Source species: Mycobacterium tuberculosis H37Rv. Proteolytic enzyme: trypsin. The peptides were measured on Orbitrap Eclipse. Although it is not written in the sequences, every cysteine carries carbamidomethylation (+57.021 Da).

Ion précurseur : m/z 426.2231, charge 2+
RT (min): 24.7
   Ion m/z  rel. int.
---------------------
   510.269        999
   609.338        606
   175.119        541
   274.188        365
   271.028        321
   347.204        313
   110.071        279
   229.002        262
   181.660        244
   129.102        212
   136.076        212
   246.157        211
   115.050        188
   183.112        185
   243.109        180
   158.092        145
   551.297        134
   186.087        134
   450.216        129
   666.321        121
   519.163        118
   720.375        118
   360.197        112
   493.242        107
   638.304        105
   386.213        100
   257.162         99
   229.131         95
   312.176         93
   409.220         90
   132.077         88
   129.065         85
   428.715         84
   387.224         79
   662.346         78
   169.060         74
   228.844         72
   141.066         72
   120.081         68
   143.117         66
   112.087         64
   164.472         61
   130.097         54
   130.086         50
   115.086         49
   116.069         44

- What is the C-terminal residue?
  R (arginine).

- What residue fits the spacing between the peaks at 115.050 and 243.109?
  The spacing comes out at 128.059. That corresponds to glutamine (Q), residue mass 128.059.

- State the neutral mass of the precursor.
  The m/z less the proton mass (1.00728), all multiplied by 2, is 850.432 Da.

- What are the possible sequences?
  GGQVYTAR
Assignment confidence: very high
Alternative assignments: nothing close

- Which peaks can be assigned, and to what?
  R-NH3 immonium (112.087), b2 (115.050), Y immonium (136.076), y1-NH3 (158.092), y1 (175.119), GQ internal (186.087), y2-NH3 (229.131), b3 (243.109), y2 (246.157), y3 (347.204), y6-H2O++ (360.197), y4-NH3 (493.242), y4 (510.269), y5 (609.338), y6-NH3 (720.375)

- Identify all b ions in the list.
  b2 and b3.

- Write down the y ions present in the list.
  y1, y2, y3, y4 and y5.

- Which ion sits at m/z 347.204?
  The ion y3 gives the peak at m/z 347.204; it corresponds to the last 3 residues (TAR), charge 1+.

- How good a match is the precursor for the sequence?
  The calculated value is m/z 426.2221, and the resulting error is +2.3 ppm.